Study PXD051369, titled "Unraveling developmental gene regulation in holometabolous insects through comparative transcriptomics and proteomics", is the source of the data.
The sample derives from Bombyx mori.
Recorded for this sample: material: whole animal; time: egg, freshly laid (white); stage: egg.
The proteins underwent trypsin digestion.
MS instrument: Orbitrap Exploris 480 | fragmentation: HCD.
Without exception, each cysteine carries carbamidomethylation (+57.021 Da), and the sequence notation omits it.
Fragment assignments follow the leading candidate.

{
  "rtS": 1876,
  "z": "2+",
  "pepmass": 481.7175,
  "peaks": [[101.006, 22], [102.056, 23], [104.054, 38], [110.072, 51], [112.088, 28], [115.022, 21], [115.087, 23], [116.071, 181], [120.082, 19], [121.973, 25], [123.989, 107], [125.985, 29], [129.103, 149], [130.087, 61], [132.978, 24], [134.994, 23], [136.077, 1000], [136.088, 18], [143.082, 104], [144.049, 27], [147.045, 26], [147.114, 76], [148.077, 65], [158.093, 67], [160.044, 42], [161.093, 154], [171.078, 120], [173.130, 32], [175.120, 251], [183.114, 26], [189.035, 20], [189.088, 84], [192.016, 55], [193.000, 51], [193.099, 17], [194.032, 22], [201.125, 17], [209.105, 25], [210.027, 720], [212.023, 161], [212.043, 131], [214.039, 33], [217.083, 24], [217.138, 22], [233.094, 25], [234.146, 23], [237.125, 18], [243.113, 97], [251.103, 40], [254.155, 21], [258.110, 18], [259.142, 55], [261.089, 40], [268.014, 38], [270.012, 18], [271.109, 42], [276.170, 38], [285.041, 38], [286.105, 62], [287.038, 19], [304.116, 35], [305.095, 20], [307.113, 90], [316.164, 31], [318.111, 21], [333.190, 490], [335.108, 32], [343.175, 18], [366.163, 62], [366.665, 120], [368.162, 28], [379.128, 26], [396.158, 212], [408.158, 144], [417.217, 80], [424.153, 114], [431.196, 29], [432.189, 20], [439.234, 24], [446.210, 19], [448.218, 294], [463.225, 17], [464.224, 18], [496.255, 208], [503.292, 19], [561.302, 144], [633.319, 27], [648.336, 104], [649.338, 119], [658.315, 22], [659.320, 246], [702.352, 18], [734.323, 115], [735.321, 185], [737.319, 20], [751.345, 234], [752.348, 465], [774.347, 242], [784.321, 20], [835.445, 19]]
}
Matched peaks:
175.120,y1 +R
276.170,y2 +T
439.234,y3 +Y
496.255,y4 +G
659.320,y5 +Y
774.347,y6 +D
189.088,b2 +ST
304.116,b3 +D
158.093,y1-NH3
259.142,y2-NH3
171.078,b2-H2O
286.105,b3-H2O
161.093,a2
112.088,imm. R-NH3
136.077,imm. Y
Top hit: STDYGYTR [almost certain, 99%]
Monoisotopic mass: 961.4141 Da
Bonds covered: 6 of 7
Species: Bombyx mori